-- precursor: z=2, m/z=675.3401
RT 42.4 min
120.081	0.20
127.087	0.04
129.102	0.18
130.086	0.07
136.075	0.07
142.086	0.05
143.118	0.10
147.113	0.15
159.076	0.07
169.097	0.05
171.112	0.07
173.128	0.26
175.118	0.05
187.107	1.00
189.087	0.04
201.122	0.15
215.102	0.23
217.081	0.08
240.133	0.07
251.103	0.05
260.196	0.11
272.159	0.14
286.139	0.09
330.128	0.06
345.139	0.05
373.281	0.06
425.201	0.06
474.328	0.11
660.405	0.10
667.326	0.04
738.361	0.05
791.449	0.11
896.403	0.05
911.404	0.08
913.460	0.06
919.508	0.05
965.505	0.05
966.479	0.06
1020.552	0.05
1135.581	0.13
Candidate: DVDTQMWTILK - near certain
Modifications: none
Calculated mass: 1348.6697 Da
Precursor error: -3.0 ppm
Explained intensity: 57%
Taxon: Homo sapiens
Precursor neutral mass: 1348.666 Da
Peaks accounted for:
120.081	0.20 [unknown]
127.087	0.04 [unknown]
129.102	0.18 [y_1-H2O]
130.086	0.07 [y_1-NH3]
136.075	0.07 [unknown]
142.086	0.05 [unknown]
143.118	0.10 [unknown]
147.113	0.15 [y_1]
159.076	0.07 [unknown]
169.097	0.05 [unknown]
171.112	0.07 [unknown]
173.128	0.26 [unknown]
175.118	0.05 [unknown]
187.107	1.00 [a_2]
189.087	0.04 [internal DT-CO]
201.122	0.15 [unknown]
215.102	0.23 [b_2]
217.081	0.08 [internal DT]
240.133	0.07 [unknown]
251.103	0.05 [unknown]
260.196	0.11 [y_2]
272.159	0.14 [unknown]
286.139	0.09 [unknown]
330.128	0.06 [b_3]
345.139	0.05 [internal DTQ]
373.281	0.06 [y_3]
425.201	0.06 [unknown]
474.328	0.11 [y_4]
660.405	0.10 [y_5]
667.326	0.04 [unknown]
738.361	0.05 [unknown]
791.449	0.11 [y_6]
896.403	0.05 [unknown]
911.404	0.08 [unknown]
913.460	0.06 [unknown]
919.508	0.05 [y_7]
965.505	0.05 [unknown]
966.479	0.06 [unknown]
1020.552	0.05 [y_8]
1135.581	0.13 [y_9]

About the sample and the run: Source organism: Homo sapiens. The sample: material: urine; clinical group: healthy; extract: protein fraction (ultrafiltration retentate, digested); fraction: fraction 3-5; method: LC-MS/MS, Q Exactive. Fragmentation = HCD.